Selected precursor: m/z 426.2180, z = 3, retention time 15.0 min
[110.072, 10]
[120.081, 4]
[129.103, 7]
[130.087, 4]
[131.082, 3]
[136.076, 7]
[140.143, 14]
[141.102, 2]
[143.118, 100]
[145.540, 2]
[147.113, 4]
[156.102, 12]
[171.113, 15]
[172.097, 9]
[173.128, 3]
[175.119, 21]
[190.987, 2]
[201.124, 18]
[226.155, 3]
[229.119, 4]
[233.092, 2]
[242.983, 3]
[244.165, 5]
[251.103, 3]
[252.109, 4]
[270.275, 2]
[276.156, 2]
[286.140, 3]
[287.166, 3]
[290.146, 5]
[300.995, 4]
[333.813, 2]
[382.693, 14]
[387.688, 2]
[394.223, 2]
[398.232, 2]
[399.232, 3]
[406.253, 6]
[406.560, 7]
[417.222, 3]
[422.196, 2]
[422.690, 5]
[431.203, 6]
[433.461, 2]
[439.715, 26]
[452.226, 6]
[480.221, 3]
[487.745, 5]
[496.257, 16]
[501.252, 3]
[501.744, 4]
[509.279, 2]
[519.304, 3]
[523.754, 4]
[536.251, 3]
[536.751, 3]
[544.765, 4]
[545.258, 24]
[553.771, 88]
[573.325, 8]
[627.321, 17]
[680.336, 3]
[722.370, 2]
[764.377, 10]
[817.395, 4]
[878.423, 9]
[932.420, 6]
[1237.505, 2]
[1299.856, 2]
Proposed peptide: GIDINHK(+72.02)HDR
How sure: 0.90
PTMs: lactylation on K7; Calculated monoisotopic mass: 1275.6320 Da; Mass error: +0.1 ppm; Bonds covered: 7 of 9; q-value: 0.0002; Order not fixed by the main ion series: G1-I2, K7-H8
Fragment annotation: 110.072 = imm H, 143.118 = a2, 171.113 = b2, 175.119 = y1, 201.124 = internal ID-CO, 229.119 = internal ID, 252.109 = internal NH, 286.140 = b3, 290.146 = y2, 382.693 = y5++, 431.203 = y6-NH3++, 439.715 = y6++, 452.226 = internal NHK(+72.02), 480.221 = internal DINH, 487.745 = y7-NH3++, 496.257 = y7++, 544.765 = y8-H2O++, 545.258 = y8-NH3++, 553.771 = y8++, 627.321 = y4, 764.377 = y5, 878.423 = y6

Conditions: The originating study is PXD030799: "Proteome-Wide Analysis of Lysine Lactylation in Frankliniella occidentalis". The sample is from Frankliniella sp. BIOUG14947-G11. Survey of lysine lactylation across the proteome of the western flower thrips, a vector of plant viruses. Whole thrips proteins were digested and lactylated peptides were enriched with an anti-lactyllysine antibody; there are no experimental groups. Conditions of this sample: material: whole insect; extract: anti-lactyllysine immunoaffinity enrichment. For digestion, trypsin was used. Instrument: Q Exactive HF (fragmentation by HCD).